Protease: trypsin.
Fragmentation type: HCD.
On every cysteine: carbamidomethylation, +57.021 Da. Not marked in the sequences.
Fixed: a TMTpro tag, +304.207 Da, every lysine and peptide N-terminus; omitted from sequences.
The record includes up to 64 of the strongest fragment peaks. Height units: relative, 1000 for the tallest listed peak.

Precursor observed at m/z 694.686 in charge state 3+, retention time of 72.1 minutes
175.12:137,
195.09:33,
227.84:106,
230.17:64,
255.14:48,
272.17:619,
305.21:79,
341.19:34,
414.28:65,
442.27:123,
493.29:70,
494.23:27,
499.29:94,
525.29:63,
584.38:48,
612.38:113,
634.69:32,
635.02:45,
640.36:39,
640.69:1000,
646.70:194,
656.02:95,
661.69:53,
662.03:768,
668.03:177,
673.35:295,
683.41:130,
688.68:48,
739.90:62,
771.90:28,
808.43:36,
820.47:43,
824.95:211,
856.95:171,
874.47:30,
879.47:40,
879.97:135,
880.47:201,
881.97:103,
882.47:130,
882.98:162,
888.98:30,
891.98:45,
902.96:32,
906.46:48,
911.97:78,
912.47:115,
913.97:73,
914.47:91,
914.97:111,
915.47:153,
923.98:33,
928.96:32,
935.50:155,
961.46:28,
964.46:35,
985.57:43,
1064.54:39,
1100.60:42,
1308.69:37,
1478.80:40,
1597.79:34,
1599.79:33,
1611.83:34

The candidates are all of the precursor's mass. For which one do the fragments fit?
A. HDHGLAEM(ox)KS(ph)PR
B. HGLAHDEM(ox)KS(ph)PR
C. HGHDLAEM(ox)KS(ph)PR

Option B, HGLAHDEM(ox)KS(ph)PR. The matched b and y ions number 5 for A, 9 for B and 6 for C.

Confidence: 99%
Annotation: 175.12 [y1]; 255.14 [y2-NH3]; 272.17 [y2]; 305.21 [whole tag]; 341.19 [y3-H3PO4]; 414.28 [a1]; 442.27 [b1]; 499.29 [b2]; 525.29 [y6-H3PO4++]; 584.38 [a3]; 612.38 [b3]; 662.03 [precursor-H3PO4+++]; 673.35 [precursor-CH4SO+++]; 683.41 [b4]; 688.68 [precursor-H2O+++]; 771.90 [y11-H3PO4++]; 820.47 [b5]; 856.95 [b10-H3PO4++]; 935.50 [b6]; 1064.54 [b7]